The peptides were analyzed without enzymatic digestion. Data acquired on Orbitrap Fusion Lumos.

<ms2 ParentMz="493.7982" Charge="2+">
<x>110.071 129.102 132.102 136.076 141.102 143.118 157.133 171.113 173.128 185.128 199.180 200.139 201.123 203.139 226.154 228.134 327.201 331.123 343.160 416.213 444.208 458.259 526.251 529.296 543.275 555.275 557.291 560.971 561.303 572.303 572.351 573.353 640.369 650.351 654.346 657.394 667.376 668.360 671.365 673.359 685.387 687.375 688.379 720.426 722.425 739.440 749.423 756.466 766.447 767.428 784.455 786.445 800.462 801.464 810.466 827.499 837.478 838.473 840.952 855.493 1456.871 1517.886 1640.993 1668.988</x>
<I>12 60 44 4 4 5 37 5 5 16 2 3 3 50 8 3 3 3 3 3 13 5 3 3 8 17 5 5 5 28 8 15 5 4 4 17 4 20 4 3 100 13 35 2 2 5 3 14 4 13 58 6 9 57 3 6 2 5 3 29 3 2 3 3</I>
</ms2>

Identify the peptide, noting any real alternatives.
KLTDNLVAL (very strong)

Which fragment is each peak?
ion	m/z
y1	132.102
int(VA-CO)	143.118
int(VA)	171.113
y2-H2O	185.128
int(NL-CO)	200.139
y2	203.139
int(NL)	228.134
int(NLV)	327.201
int(TDN)	331.123
int(DNL)	343.160
int(LTDN)	444.208
b4	458.259
b5-NH3	555.275
b5	572.303
a6	657.394
b6-H2O	667.376
b6-NH3	668.360
b6	685.387
b7-H2O	766.447
b7-NH3	767.428
b7	784.455
a8	827.499
b8-H2O	837.478
b8-NH3	838.473
b8	855.493

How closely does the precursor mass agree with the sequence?
The theoretical m/z is 493.7977, which gives an error of +1.1 ppm.

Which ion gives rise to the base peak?
m/z: 685.387 | Ion: b6 | Description: the first 6 residues (KLTDNL), charge 1+

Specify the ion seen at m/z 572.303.
The ion b5 gives the peak at m/z 572.303; it corresponds to the first 5 residues (KLTDN), charge 1+.

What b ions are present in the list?
b4, b5, b6, b7 and b8.